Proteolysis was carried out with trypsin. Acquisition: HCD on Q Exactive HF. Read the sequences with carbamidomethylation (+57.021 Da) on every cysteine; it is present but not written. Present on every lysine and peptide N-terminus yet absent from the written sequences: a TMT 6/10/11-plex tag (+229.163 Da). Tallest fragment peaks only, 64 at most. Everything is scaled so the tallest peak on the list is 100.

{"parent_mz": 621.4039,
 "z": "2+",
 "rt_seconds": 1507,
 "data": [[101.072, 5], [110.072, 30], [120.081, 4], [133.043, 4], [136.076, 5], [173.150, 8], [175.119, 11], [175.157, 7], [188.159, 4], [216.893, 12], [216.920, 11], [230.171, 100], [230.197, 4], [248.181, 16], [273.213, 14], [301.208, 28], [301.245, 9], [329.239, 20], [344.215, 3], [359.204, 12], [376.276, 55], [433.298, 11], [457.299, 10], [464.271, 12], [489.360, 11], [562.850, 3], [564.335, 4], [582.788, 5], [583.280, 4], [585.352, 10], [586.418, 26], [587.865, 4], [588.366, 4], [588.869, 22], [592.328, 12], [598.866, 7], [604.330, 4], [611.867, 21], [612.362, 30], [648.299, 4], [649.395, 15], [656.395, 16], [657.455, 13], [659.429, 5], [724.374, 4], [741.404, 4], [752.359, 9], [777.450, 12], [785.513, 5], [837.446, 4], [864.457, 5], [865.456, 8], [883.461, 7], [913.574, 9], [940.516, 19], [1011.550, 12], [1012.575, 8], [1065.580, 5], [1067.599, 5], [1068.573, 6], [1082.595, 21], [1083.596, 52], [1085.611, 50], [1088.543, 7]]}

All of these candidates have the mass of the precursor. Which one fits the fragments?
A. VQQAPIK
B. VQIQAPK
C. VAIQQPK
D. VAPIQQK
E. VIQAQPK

Option: A; peptide: VQQAPIK.

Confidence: confident, 99%
Fragment assignments:
376.28: y1
489.36: y2
586.42: y3
657.46: y4
785.51: y5
913.57: y6
329.24: b1
457.30: b2
585.35: b3
656.40: b4
301.25: a1
101.07: imm. Q
230.17: intact tag